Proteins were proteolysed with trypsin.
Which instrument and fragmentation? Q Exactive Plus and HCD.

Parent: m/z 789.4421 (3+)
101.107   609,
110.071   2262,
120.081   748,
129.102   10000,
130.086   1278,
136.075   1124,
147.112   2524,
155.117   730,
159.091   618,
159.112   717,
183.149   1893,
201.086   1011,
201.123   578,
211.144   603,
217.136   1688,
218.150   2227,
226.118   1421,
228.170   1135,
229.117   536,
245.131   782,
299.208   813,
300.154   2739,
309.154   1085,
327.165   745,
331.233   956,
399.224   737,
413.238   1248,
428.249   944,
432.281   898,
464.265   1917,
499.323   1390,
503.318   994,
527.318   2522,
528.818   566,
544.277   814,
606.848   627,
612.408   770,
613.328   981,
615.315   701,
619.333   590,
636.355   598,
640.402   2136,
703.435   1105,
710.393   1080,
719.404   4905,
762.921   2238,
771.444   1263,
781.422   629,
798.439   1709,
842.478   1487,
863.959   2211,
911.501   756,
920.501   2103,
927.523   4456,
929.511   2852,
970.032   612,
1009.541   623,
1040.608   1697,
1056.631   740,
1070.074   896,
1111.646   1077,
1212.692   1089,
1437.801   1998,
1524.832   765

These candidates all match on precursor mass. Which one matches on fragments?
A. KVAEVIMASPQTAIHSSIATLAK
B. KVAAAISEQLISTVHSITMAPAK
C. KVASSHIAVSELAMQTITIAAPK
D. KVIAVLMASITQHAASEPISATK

(A)
The b and y ion matches total 29 for A, 5 for B, 5 for C and 3 for D.

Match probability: 0.99
Peaks accounted for:
147.112 y1
218.150 y2
331.233 y3
432.281 y4
503.318 y5
703.435 y7
927.523 y9
464.265 y9²⁺
1040.608 y10
1111.646 y11
1212.692 y12
606.848 y12²⁺
1437.801 y14
719.404 y14²⁺
1524.832 y15
762.921 y15²⁺
798.439 y16²⁺
863.959 y17²⁺
920.501 y18²⁺
970.032 y19²⁺
1070.074 y21²⁺
228.170 b2
299.208 b3
428.249 b4
527.318 b5
640.402 b6
771.444 b7
842.478 b8
929.511 b9
129.102 y1-H2O
130.086 y1-NH3
201.123 y2-NH3
710.393 y14-H2O²⁺
211.144 b2-NH3
911.501 b9-H2O
1009.541 b10-NH3
619.333 b12-H2O²⁺
101.107 a1
499.323 a5
612.408 a6
201.086 int(AE)
217.136 int(IM-CO)
226.118 int(PQ)
229.117 int(EV)
245.131 int(IM)
300.154 int(VAE)
309.154 int(PQT-H2O)
327.165 int(PQT)
399.224 int(VAEV)
413.238 int(AEVI)
110.071 immonium H